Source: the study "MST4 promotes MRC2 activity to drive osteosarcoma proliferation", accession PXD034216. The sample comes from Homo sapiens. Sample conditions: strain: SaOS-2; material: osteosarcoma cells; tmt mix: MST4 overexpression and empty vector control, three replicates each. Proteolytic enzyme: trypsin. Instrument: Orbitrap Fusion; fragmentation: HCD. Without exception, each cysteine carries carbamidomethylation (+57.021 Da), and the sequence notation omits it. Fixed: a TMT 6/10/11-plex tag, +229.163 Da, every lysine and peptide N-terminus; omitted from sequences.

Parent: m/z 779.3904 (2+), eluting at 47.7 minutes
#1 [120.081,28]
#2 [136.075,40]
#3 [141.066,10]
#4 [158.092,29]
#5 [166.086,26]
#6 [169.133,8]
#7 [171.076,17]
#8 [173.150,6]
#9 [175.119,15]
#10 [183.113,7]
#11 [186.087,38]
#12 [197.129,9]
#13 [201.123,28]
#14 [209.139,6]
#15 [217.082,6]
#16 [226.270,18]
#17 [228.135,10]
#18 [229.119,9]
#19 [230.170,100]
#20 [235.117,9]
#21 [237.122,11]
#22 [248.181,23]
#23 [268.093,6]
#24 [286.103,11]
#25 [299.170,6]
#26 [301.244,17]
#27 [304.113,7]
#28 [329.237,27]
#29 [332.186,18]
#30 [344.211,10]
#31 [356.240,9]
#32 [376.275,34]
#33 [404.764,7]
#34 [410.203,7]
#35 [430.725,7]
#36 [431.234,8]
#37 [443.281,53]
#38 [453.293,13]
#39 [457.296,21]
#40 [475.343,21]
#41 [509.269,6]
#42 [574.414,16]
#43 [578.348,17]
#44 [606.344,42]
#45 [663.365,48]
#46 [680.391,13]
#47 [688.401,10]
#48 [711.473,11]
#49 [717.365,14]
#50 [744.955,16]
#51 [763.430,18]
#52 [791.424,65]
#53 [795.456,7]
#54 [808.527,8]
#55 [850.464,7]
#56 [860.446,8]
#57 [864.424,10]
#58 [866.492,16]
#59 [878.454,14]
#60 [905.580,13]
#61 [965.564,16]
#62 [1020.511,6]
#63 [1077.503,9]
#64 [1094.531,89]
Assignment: VNYGQSTDINAF - 99%
PTMs: only the fixed ones | Share of listed intensity explained: 63% | Backbone bonds with an ion: 9 of 11 | Taxon: Homo sapiens | Neutral mass: 1556.766 Da | Peptide ends: one end was not made by the enzyme | Residues the ladder does not order: T7-D8, I9-N10
Peak annotations:
- 120.081: imm. F
- 136.075: imm. Y
- 158.092: internal GQ-28
- 166.086: y_1
- 186.087: internal GQ
- 201.123: internal DI-28
- 217.082: internal TD
- 228.135: internal IN
- 229.119: internal DI
- 230.170: intact tag
- 237.122: y_2
- 286.103: internal STD-18
- 299.170: internal INA
- 301.244: a_1
- 304.113: internal STD
- 329.237: b_1
- 443.281: b_2
- 578.348: a_3
- 606.344: b_3
- 663.365: b_4
- 763.430: a_5
- 791.424: b_5
- 850.464: a_6
- 860.446: b_6-18
- 878.454: b_6
- 1077.503: b_8-17
- 1094.531: b_8